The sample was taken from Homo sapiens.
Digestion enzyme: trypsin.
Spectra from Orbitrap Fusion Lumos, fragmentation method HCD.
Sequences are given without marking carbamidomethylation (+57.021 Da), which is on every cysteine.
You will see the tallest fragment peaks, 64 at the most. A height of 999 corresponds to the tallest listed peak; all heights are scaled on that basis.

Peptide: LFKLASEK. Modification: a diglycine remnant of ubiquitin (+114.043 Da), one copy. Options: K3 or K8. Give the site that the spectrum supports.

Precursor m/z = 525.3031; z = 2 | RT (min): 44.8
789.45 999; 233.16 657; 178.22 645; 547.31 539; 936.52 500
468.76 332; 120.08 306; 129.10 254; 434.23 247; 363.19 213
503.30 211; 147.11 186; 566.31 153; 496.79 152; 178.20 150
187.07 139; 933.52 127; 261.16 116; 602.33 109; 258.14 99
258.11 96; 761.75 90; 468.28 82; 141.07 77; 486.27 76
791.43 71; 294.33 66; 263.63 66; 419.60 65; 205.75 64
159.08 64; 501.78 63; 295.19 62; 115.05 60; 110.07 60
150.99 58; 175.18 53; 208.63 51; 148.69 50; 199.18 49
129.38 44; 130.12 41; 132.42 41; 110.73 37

Ion(s) y3 at 363.19, y4 at 434.23 and y5 at 547.31: match for K3, no match for K8. The modified residue is K3: LFK(+114.04)LASEK.

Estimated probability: 99%
Fragment annotation:
120.08  F immonium
129.10  y1-H2O
141.07  int(AS-H2O)
147.11  y1
159.08  int(AS)
233.16  a2
258.14  y2-H2O
261.16  b2
363.19  y3
434.23  y4
468.76  y7^2
486.27  b3-NH3
503.30  b3
547.31  y5
789.45  y6
936.52  y7